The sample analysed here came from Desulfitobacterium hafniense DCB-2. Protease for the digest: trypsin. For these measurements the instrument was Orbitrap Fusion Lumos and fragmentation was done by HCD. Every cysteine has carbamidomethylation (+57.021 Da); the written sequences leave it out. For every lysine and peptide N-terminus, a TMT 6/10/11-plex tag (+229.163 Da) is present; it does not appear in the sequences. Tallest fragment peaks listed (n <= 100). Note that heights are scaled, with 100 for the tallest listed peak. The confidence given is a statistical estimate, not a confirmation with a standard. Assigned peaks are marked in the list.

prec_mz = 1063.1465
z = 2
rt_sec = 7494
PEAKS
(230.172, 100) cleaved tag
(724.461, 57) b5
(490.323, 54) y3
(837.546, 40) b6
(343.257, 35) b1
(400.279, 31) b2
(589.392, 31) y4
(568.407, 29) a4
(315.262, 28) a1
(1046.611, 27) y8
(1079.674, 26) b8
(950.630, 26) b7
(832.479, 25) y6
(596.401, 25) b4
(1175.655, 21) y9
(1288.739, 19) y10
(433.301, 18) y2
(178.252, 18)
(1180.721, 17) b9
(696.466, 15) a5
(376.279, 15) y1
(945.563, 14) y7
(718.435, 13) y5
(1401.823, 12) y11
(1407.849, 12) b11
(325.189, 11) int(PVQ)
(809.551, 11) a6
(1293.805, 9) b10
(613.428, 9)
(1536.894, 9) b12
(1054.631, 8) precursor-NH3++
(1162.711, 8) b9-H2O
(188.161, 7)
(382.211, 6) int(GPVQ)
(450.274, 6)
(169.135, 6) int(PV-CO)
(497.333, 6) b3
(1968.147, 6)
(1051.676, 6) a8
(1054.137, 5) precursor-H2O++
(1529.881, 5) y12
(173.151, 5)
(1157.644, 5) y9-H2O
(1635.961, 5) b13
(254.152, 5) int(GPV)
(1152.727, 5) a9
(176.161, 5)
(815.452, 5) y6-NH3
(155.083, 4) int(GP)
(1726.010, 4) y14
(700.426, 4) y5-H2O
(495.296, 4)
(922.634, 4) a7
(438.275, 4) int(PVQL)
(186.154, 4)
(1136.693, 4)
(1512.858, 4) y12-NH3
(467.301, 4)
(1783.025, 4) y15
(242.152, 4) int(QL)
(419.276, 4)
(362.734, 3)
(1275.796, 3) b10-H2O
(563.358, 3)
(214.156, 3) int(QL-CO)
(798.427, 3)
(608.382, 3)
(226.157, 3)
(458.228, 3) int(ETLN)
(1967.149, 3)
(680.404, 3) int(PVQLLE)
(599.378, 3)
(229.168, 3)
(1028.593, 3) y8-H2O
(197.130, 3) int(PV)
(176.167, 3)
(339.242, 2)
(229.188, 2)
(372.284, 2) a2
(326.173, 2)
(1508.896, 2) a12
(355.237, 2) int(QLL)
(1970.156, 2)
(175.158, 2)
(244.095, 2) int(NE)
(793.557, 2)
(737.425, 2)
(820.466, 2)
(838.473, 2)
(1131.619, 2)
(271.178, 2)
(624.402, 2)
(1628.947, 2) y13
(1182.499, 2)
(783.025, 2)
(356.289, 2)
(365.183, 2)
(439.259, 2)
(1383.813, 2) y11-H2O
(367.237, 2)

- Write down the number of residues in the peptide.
  16 residues.

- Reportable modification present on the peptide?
  No.

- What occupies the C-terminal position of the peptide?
  Lysine, symbol K.

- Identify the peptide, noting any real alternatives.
  LGPVQLLETLNEVGGK - 99%